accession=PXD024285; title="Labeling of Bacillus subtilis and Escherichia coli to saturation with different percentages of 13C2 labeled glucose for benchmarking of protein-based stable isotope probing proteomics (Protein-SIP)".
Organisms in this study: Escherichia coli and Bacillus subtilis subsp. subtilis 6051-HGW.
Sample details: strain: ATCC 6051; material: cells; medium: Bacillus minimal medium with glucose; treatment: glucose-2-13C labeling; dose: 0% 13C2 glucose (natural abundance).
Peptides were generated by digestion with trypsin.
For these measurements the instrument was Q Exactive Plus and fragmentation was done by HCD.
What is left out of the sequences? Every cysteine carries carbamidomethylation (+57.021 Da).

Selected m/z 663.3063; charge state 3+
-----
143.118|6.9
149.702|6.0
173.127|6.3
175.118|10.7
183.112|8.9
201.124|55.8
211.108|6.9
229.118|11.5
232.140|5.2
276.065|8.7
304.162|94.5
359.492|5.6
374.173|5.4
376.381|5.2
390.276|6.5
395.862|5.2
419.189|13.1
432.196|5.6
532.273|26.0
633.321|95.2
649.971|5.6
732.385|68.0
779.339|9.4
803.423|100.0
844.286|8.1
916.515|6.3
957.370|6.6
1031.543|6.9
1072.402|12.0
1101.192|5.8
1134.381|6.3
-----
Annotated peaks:
mz,ion
175.118,y1 +R
304.162,y2 +E
419.189,y3 +D
532.273,y4 +L
633.321,y5 +T
732.385,y6 +V
803.423,y7 +A
916.515,y8 +I
1031.543,y9 +D
229.118,b2 +EV
957.370,b8
1072.402,b9 +D
211.108,b2-18
374.173,b3-18
779.339,b7-18
201.124,a2
276.065,internal-CD
Hits:
1) EVYGSNFCDIAVTLDER	99%
Modifications: only the fixed ones | Chemical formula: C85H130N22O31S | Precursor mass error: -1.1 ppm | Bond coverage: 10 of 16 | From protein: N-acetyl-gamma-glutamyl-phosphate reductase (argC, P23715) | Position in protein: 285-301 | Protein's organism: Bacillus subtilis | Neutral mass: 1986.897 Da